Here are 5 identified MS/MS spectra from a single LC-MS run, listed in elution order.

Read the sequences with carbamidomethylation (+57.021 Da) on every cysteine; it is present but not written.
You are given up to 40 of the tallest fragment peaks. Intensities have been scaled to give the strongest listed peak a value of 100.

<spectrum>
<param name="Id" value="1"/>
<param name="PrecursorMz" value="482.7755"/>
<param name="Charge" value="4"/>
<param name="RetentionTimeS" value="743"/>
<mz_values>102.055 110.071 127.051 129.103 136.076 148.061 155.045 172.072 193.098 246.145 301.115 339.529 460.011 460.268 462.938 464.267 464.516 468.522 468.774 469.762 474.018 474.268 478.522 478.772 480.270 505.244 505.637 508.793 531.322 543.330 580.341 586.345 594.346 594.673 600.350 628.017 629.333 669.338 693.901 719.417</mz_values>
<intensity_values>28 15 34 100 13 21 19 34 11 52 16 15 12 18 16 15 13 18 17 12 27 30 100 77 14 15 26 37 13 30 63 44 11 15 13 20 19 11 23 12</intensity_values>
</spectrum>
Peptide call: GNEIKLEKPKGKDSKKE
Estimated probability: 99%
Assignments:
precursor-NH3 4+ 478.522
precursor-NH3 4+ M+1 478.772
y4 2+ 246.145
y15 3+ 586.345
y9 2+ 508.793
b2 172.072
y14 3+ 543.330
imm. E 102.055
y13 3+ 505.637
y12 2+ 693.901
y1 148.061
b2-NH3 155.045
y8 2+ 460.268
y16 4+ 468.522
y16 4+ M+1 468.774
b3 301.115
y12 3+ 462.938
y9 3+ 339.529
b13 2+ 719.417
b16 3+ 594.346

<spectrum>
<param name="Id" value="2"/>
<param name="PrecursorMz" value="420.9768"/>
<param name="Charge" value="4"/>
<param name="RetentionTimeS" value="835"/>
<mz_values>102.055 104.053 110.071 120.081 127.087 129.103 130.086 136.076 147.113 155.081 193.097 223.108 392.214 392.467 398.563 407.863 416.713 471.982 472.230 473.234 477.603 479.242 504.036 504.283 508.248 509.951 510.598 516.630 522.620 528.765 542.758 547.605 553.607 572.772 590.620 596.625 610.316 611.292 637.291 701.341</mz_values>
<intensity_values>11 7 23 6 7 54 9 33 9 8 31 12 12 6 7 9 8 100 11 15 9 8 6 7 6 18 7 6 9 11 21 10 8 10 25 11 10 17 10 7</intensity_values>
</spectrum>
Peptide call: SREDSQRPGAHLTVK
Estimated probability: 90%
Assignments:
y1-H2O 129.103
imm. H 110.071
b10 2+ 542.758
b11 2+ 611.292
imm. E 102.055
y1 147.113
y1-NH3 130.086
b11 3+ 407.863
b13 3+ 479.242
y11 3+ 398.563

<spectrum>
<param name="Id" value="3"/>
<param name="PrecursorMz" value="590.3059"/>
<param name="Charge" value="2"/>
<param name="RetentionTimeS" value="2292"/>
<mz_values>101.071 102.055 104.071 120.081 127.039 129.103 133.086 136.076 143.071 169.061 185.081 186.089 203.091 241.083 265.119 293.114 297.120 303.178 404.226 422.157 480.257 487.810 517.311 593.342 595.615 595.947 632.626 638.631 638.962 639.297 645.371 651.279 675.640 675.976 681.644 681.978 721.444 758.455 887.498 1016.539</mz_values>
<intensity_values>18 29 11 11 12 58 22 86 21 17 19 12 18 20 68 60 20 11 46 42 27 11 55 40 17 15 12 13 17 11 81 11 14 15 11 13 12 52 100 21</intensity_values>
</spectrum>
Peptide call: YEELQITAGR
Estimated probability: 99%
Assignments:
y8 887.498
imm. Y 136.076
y6 645.371
a2 265.119
b2 293.114
y5 517.311
y7 758.455
y4 404.226
b3 422.157
imm. E 102.055
y9 1016.539
imm. Q 101.071
y3 303.178

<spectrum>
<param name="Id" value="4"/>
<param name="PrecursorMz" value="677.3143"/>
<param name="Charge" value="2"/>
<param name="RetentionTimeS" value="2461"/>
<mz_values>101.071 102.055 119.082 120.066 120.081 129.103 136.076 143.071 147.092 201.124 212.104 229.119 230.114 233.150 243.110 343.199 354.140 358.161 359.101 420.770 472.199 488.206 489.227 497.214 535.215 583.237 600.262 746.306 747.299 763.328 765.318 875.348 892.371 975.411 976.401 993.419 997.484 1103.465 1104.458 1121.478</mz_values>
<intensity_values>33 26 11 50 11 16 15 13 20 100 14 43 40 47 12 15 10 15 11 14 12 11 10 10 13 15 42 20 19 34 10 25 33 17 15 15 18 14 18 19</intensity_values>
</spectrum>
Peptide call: DIENQYETQIT
Estimated probability: 99%
Assignments:
a2 201.124
y1 120.066
y2 233.150
b2 229.119
b5 600.262
internal-TQ 230.114
b6 763.328
b7 892.371
imm. Q 101.071
y1-H2O 102.055
b7-NH3 875.348
b6-NH3 746.306
b9 1121.478
b9-NH3 1104.458
b8-H2O 975.411
b5-NH3 583.237
imm. Y 136.076
b8 993.419
b3 358.161
b8-NH3 976.401
y3-H2O 343.199
internal-TQ-H2O 212.104
b9-H2O 1103.465
internal-ENQY 535.215
internal-NQ 243.110

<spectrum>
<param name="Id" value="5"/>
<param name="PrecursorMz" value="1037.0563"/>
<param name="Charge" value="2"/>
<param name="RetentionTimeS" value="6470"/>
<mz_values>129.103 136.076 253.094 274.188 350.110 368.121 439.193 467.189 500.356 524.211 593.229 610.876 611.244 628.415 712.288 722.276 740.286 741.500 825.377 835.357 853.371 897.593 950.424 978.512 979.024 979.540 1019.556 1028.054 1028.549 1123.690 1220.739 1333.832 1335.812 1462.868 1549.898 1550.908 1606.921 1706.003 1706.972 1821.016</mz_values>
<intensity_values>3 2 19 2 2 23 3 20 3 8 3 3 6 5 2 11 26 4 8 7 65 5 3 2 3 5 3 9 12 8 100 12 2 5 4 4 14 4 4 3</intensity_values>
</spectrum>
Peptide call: DHDVGSELPPEGVLGALLRV
Estimated probability: 99%
Assignments:
y12 1220.739
b8 853.371
b7 740.286
b3 368.121
b4 467.189
b2 253.094
y16 1606.921
precursor-NH3 2+ 1028.549
y13 1333.832
b7-H2O 722.276
precursor-H2O 2+ 1028.054
y11 1123.690
a8 825.377
b5 524.211
b8-H2O 835.357
b6 611.244
y9 897.593
y6 628.415
y19 2+ 979.540
y14 1462.868
y15 M+1 1550.908
y7 741.500
y17 1706.003
y15 1549.898
a4 439.193
y18 1821.016
b6-H2O 593.229
b9 950.424
y12 2+ 610.876
y4 500.356
a7 712.288
y2 274.188
b3-H2O 350.110
b19 2+ 978.512

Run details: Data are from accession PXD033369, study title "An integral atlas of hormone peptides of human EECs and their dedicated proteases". Organism(s): Homo sapiens. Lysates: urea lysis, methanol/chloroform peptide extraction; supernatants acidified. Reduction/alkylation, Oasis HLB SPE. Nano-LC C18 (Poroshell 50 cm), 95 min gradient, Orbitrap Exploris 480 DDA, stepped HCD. The sample: genotype: wild type. Digestion: none; peptides measured without protease treatment. MS/MS acquired on Orbitrap Exploris 480.